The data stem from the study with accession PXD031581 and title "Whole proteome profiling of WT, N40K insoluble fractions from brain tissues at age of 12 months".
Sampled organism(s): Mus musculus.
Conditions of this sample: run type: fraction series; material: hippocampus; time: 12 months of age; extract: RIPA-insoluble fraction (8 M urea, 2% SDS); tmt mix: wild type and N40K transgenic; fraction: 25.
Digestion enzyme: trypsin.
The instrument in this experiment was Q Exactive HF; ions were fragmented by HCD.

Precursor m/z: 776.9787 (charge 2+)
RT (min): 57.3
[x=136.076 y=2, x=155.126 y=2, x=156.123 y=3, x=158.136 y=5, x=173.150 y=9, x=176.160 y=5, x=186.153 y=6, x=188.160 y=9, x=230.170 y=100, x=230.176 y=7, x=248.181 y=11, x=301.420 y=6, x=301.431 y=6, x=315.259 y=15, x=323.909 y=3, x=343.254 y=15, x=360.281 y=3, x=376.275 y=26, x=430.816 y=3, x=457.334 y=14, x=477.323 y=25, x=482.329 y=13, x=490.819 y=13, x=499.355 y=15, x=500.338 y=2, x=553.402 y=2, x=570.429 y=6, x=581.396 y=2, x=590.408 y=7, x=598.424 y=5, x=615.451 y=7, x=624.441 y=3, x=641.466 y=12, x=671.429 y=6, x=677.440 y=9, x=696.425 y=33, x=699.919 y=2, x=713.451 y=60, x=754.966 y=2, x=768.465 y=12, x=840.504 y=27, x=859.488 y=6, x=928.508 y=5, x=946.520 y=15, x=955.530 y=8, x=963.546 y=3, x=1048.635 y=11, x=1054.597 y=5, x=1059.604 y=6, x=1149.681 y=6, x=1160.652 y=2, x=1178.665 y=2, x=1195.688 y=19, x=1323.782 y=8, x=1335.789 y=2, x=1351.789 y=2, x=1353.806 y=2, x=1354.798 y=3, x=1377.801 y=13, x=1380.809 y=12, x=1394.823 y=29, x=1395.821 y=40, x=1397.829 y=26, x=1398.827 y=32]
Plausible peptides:
- [TMT6plex]-IRVDYSITK[TMT6plex]	confident
Modifications: a TMT 6/10/11-plex tag on the N-terminus and a TMT 6/10/11-plex tag on K9 | Molecular formula: C65[13C]8H123N15[15N]2O19 | Calculated monoisotopic mass: 1551.9390 Da | Cleavages seen: 8 of 8 | Protein match: Transformer-2 protein homolog alpha (Tra2a, Q6PFR5) | Residues: 188-196 | Precursor neutral mass: 1551.943 Da | Residues the ladder does not order: none
Assigned peaks:
230.170: intact tag
713.451: b4+
696.425: b4-NH3+
840.504: y5+
376.275: y1+
477.323: y2+
499.355: b2+
343.254: b1+
315.259: a1+
946.520: b6-NH3+
482.329: b2-NH3+
768.465: prec-NH3++
677.440: y4+
955.530: y6+
590.408: y3+
1059.604: b7-NH3+
570.429: a3+
859.488: b5-NH3+
1054.597: y7+
598.424: b3+
963.546: b6+
1160.652: b8-NH3+
581.396: b3-NH3+
136.076: imm. Y